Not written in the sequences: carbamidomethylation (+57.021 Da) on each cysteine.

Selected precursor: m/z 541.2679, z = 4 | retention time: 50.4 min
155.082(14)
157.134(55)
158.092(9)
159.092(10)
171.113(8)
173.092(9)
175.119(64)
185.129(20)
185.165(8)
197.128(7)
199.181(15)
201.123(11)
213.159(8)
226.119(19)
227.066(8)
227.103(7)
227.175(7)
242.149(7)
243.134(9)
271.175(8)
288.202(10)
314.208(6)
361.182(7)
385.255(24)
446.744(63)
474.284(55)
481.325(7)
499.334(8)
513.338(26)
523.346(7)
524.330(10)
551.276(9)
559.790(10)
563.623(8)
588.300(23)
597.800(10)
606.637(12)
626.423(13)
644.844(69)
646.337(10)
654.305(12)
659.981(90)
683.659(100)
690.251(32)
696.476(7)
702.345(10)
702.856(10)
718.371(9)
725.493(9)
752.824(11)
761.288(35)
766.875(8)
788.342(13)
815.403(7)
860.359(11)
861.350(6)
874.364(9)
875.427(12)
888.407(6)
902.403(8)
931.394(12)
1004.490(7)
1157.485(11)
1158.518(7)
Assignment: LACEREDLGPEFRDWLR, 99%
Modified residues: only the fixed ones; Calculated monoisotopic mass: 2161.0375 Da; Precursor error: +2.3 ppm; Backbone bonds with an ion: 12 of 16; Order not fixed by the main ion series: E6-D7, P10-E11, F12-D14
Annotation:
683.659 y16+++
659.981 y15+++
644.844 y10++
175.119 y1
446.744 y6++
157.134 a2
474.284 y3
588.300 y9++
185.129 b2
155.082 int GP
606.637 y14+++
288.202 y2
159.092 Imm-W
559.790 y8++
551.276 y8-NH3++
158.092 y1-NH3
171.113 int LG
766.875 y12++
563.623 y13+++
271.175 y2-NH3
1004.490 y7-NH3
227.103 int PE

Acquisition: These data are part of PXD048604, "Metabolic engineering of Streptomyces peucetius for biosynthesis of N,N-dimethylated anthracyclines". Sample source (organism): Streptomyces peucetius subsp. caesius. Protease: trypsin. The spectra come from Q Exactive HF, and fragmentation was by HCD.